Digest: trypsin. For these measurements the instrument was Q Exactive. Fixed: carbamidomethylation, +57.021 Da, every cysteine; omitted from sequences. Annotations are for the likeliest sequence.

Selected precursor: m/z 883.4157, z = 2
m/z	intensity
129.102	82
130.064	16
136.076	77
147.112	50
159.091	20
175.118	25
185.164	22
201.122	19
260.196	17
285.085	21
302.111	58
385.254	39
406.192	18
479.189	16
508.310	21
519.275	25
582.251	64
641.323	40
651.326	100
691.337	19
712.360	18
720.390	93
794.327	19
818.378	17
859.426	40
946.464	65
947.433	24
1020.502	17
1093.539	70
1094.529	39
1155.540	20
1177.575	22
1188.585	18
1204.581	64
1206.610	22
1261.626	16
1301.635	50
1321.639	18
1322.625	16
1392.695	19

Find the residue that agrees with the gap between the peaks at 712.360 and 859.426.
The spacing of 147.066 matches phenylalanine (F), whose residue mass is 147.068.

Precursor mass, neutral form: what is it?
First m/z − 1.00728, then × 2: 1764.817 Da.

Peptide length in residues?
Number of residues: 17.

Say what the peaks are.
147.112 y1, 260.196 y2, 641.323 y5, 712.360 y6, 859.426 y7, 946.464 y8, 1206.610 y10, 1321.639 y11, 129.102 y1-H2O

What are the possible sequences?
GTGSAADLFSFAHDEIK [high, 90%]

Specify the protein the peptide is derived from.
TRPM2 (MEDL_43346, A0A8S3TJJ3), residues 304 to 320.